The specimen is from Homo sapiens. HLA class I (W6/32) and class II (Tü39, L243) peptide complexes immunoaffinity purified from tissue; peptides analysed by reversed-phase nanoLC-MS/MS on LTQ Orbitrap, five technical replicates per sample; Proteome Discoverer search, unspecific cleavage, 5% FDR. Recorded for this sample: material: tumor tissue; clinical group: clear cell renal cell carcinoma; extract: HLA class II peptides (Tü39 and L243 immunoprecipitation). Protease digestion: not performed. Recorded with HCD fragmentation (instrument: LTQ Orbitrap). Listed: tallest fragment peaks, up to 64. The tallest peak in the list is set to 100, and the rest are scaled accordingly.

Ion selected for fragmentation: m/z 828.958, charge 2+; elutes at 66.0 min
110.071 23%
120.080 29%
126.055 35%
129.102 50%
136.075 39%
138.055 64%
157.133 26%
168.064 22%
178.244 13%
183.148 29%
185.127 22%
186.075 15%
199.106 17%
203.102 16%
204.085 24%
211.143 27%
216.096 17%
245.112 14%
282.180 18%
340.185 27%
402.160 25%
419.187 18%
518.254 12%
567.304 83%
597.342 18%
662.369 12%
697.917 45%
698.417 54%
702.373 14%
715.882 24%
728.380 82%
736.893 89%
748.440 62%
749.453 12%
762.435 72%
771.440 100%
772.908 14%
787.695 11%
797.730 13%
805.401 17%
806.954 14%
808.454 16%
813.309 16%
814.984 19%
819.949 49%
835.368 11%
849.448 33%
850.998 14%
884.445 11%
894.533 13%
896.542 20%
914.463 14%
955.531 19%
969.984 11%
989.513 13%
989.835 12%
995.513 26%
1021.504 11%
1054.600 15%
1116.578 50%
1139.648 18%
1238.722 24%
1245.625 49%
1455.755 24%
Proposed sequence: LAPLEGARFALVRED
Certainty: 0.99
Chemical formula: C74H121N21O22
Monoisotopic mass: 1655.8995 Da
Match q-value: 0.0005
Source protein: Alpha-1B-glycoprotein (A1BG, P04217)
Organism: Homo sapiens
Neutral mass: 1655.901 Da
Peaks accounted for: 736.893 [y_13^2] | 567.304 [y_10^2] | 728.380 [y_13-NH3^2] | 762.435 [b_14^2] | 698.417 [b_13^2 M+1] | 1116.578 [y_10-NH3] | 819.949 [precursor-H2O^2] | 1245.625 [y_11-NH3] | 697.917 [b_13^2] | 849.448 [y_7] | 183.148 [PL-CO internal] | 120.080 [immonium F] | 211.143 [PL internal] | 340.185 [PLE internal] | 157.133 [a_2] | 402.160 [y_3-NH3] | 1238.722 [b_12] | 1455.755 [y_13-NH3] | 185.127 [b_2] | 955.531 [b_9] | 1139.648 [b_11] | 419.187 [y_3] | 282.180 [b_3] | 702.373 [y_6] | 518.254 [y_4]